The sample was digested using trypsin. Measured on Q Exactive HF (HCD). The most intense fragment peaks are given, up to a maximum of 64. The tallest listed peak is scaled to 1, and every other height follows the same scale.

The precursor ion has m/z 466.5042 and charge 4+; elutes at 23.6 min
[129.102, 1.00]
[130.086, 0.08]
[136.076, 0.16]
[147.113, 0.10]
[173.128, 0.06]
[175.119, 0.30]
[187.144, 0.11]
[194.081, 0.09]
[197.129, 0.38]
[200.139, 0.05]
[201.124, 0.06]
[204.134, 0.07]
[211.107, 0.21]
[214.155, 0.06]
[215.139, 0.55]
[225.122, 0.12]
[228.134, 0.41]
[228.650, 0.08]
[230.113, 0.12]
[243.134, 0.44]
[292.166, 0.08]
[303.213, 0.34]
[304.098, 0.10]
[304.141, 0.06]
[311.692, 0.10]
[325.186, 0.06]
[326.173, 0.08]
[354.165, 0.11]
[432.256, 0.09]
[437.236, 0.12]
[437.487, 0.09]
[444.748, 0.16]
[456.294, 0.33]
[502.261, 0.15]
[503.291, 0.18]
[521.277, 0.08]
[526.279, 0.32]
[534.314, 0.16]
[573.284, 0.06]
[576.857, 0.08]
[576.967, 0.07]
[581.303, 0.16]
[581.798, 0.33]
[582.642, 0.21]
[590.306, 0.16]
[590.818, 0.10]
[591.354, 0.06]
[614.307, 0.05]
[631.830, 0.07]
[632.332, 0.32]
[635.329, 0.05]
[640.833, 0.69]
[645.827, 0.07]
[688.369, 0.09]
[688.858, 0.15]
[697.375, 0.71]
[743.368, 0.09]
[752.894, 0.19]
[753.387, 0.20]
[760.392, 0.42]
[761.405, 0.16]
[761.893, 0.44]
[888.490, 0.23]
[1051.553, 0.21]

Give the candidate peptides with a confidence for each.
VQLELTQYKQEAEKR
ID confidence: firm, 99%
Could also be: n/a

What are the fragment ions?
  175.119 y1
  303.213 y2
  432.256 y3
  503.291 y4
  632.332 y5
  760.392 y6
  888.490 y7
  444.748 y7^2
  1051.553 y8
  526.279 y8^2
  590.306 y9^2
  640.833 y10^2
  697.375 y11^2
  761.893 y12^2
  228.134 b2
  743.368 y6-NH3
  581.303 y9-H2O^2
  581.798 y9-NH3^2
  631.830 y10-H2O^2
  688.369 y11-H2O^2
  688.858 y11-NH3^2
  752.894 y12-H2O^2
  753.387 y12-NH3^2
  211.107 b2-NH3
  200.139 a2
  187.144 internal-LT-CO
  197.129 internal-LT-H2O
  215.139 internal-LT
  225.122 internal-LE-H2O
  230.113 internal-TQ
  243.134 internal-LE
  292.166 internal-YK
  136.076 Imm-Y

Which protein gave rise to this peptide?
Myosin motor domain-containing protein (pdam_00004233, A0A3M6UH47, Pocillopora damicornis), residues 1547 to 1561.

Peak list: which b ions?
b2.

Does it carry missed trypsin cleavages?
The number of missed sites is 2: after K9 and K14.

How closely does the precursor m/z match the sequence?
The expected m/z is 466.5047, making the error -1.1 ppm.